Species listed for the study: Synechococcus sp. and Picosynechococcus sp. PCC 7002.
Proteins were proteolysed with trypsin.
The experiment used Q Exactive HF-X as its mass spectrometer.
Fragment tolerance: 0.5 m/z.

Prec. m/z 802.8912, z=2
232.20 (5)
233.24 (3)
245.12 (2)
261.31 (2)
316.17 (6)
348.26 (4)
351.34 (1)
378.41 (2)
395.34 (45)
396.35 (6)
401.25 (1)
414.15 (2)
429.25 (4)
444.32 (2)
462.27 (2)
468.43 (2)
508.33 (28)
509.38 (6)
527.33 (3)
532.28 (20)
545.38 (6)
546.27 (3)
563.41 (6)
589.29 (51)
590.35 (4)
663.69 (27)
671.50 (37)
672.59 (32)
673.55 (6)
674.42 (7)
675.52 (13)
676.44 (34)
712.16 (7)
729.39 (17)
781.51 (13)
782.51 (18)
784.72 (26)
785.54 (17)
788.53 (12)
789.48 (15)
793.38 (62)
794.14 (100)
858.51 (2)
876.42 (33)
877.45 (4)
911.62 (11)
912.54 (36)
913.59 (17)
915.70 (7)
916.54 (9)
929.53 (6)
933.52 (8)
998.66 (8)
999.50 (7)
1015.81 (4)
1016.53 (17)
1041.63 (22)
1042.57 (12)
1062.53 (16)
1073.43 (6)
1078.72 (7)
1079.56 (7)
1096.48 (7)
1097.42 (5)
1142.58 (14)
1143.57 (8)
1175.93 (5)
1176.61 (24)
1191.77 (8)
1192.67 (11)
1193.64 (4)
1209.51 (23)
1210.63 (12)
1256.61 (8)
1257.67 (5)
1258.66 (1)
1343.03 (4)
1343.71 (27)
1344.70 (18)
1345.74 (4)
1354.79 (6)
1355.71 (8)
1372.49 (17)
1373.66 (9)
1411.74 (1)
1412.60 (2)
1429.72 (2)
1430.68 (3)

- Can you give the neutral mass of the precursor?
  1603.768 Da, which is the difference m/z − 1.00728 multiplied by 2.

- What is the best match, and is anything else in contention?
  DEAINWSLSGPM[Oxidation]LR (prob. 99%)

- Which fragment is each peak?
  * 245.12 = b2
* 316.17 = b3
* 395.34 = y7++
* 401.25 = a4
* 429.25 = b4
* 532.28 = y4
* 589.29 = y5
* 590.35 = y5 isotope
* 676.44 = y6
* 712.16 = b6-NH3
* 729.39 = b6
* 789.48 = y7
* 794.14 = precursor-H2O++
* 858.51 = y8-H2O
* 876.42 = y8
* 877.45 = y8 isotope
* 929.53 = b8
* 1016.53 = b9
* 1062.53 = y9
* 1073.43 = b10
* 1142.58 = a11
* 1176.61 = y10
* 1343.71 = y12-NH3
* 1344.70 = y12-NH3 isotope
* 1412.60 = b13-H2O
* 1430.68 = b13

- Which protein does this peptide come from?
  NAD(P)H-quinone oxidoreductase subunit H (ndhH, Q8KX37, Picosynechococcus sp.), residues 213 to 226.

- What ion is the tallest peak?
  m/z 794.14: precursor-H2O++, the whole peptide after loss of water.